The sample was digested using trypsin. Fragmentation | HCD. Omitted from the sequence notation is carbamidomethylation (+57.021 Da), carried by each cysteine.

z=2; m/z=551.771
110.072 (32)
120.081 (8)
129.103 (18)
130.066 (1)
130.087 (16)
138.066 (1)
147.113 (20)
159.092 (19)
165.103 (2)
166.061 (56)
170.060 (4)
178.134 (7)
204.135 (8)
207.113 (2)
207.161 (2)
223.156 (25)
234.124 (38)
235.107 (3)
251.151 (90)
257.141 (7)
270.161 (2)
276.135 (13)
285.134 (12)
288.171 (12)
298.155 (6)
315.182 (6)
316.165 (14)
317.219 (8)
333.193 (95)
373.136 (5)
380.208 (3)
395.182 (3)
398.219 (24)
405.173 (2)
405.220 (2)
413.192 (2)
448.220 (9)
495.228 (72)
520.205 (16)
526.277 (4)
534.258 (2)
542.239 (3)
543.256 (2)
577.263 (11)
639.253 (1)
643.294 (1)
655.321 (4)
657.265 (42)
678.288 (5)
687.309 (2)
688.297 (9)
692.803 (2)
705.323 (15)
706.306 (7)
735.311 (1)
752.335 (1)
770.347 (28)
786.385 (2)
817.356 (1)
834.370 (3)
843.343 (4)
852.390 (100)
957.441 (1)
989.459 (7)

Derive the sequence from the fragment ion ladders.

Given a precursor m/z of 551.771 and a charge of 2+, the neutral mass equals 1101.527 Da.

y series read C-terminus first; origin at water plus a proton (19.018):
y1 147.113: +128.095 = K
y2 333.193: +186.080 = W
y3 448.220: +115.027 = D
y4 577.263: +129.043 = E
y5 705.323: +128.060 = Q
y6 852.390: +147.067 = F
MH+ exceeds the last y ion by 250.14, corresponding to maybe H + L/I; order not shown

b ions read from the N-terminal end; the starting point is a proton (1.007):
b2 251.151: +250.144 = maybe H + L/I; order not shown
b3 398.219: +147.068 = F
b4 526.277: +128.058 = Q
b5 655.321: +129.044 = E
b6 770.347: +115.026 = D
Delta mass, final b ion to full peptide (MH+ minus water): 314.18 = maybe K + W; order not shown

Reading, N- to C-terminus: [gap 250.144]FQEDWK (unresolved stretches are given as masses).

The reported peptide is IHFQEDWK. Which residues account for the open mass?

250.144: IH, 250.143 by calculation
Whole peptide: calculated 1101.524 Da, measured 1101.527.

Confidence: 99%
Peaks accounted for: [(110.072, "immonium H"), (120.081, "immonium F"), (129.103, "y1-H2O"), (130.087, "y1-NH3"), (147.113, "y1"), (159.092, "immonium W"), (223.156, "a2"), (251.151, "b2"), (257.141, "internal HF-CO"), (276.135, "internal FQ"), (285.134, "internal HF"), (315.182, "y2-H2O"), (316.165, "y2-NH3"), (333.193, "y2"), (373.136, "internal QED"), (380.208, "b3-H2O"), (398.219, "b3"), (413.192, "internal HFQ"), (448.220, "y3"), (495.228, "y7++"), (520.205, "internal FQED"), (526.277, "b4"), (542.239, "internal HFQE"), (543.256, "prec-NH3++"), (577.263, "y4"), (655.321, "b5"), (687.309, "y5-H2O"), (688.297, "y5-NH3"), (705.323, "y5"), (752.335, "b6-H2O"), (770.347, "b6"), (852.390, "y6")]